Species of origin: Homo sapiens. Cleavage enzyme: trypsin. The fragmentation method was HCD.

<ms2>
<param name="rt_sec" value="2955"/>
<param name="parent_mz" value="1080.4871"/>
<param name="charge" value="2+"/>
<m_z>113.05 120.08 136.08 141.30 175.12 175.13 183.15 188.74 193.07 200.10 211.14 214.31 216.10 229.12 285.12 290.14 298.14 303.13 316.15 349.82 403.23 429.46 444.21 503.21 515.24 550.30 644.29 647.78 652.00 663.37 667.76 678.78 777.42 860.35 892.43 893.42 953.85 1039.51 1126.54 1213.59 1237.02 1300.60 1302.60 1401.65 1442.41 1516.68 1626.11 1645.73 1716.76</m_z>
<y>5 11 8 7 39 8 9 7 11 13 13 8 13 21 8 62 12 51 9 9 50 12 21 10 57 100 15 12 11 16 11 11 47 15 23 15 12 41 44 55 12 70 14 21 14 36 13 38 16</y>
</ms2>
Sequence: [+42.0106]-VSSQAEDTSSSFDNLFIDR, high
Mods: acetylation on the N-terminus
Mass error: -2.7 ppm
Share of listed intensity explained: 79%
Bond coverage: 17 of 18
Species: Homo sapiens
Neutral mass: 2158.960 Da
Residues whose order the peaks leave open: V1-S2
Annotated peaks: 120.08 = immonium F | 175.12 = y1 | 200.10 = internal-QA | 216.10 = internal-SQ | 229.12 = b2 | 285.12 = internal-SSQ-H2O | 290.14 = y2 | 298.14 = b3-H2O | 303.13 = internal-SSQ | 316.15 = b3 | 403.23 = y3 | 444.21 = b4 | 515.24 = b5 | 550.30 = y4 | 644.29 = b6 | 663.37 = y5 | 777.42 = y6 | 860.35 = b8 | 892.43 = y7 | 1039.51 = y8 | 1126.54 = y9 | 1213.59 = y10 | 1300.60 = y11 | 1401.65 = y12 | 1516.68 = y13 | 1645.73 = y14 | 1716.76 = y15